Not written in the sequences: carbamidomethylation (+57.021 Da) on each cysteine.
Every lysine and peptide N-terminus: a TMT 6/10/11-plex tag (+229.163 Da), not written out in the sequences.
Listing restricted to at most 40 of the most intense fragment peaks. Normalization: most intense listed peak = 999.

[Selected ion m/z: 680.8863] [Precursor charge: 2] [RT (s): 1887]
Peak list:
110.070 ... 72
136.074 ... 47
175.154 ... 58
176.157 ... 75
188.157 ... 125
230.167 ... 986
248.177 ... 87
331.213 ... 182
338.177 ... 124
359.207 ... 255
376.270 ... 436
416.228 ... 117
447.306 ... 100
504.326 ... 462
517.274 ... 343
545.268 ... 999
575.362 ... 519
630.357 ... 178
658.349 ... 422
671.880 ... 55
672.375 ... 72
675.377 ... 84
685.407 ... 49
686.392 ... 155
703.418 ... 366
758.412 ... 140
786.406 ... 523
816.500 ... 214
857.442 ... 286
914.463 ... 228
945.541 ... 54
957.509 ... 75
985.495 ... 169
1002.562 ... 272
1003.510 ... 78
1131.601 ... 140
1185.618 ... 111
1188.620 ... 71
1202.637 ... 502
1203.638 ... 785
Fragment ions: 376.270 y1 +K, 447.306 y2 +A, 504.326 y3 +G, 575.362 y4 +A, 703.418 y5 +Q, 816.500 y6 +I, 945.541 y7 +E, 1002.562 y8 +G, 359.207 b1 +E, 416.228 b2 +G, 545.268 b3 +E, 658.349 b4 +I, 786.406 b5 +Q, 857.442 b6 +A, 914.463 b7 +G, 985.495 b8 +A, 686.392 y5-NH3, 331.213 a1, 517.274 a3, 630.357 a4, 758.412 a5, 957.509 a8, 671.880 parent-H2O++, 672.375 parent-NH3++, 230.167 cleaved tag
Putative peptide: EGEIQAGAK
Estimated probability: 0.99
Not ruled out: n/a
Mods: only the fixed ones
Formula: C53[13C]8H103N13[15N]2O19
Calculated monoisotopic mass: 1359.7764 Da
Mass error: -13.5 ppm
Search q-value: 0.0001
Source protein: Cytoplasmic dynein 1 intermediate chain 2 (Dync1i2, O88487)
Position in protein: 230-238
Taxon: Mus musculus
Observed mass: 1359.758 Da

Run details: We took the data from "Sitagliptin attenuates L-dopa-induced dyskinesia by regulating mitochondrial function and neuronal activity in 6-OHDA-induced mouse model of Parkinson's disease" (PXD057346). The analysed material came from Mus musculus. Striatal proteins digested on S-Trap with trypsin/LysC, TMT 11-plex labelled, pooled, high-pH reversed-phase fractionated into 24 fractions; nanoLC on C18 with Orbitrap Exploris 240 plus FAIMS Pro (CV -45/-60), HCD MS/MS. Sample conditions: run type: fraction series; material: striatum; mixed conditions: vehicle + L-dopa and sitagliptin + L-dopa; fraction: fraction 01. The proteins were cleaved with trypsin. Spectra were recorded on Orbitrap Exploris 240 using HCD fragmentation.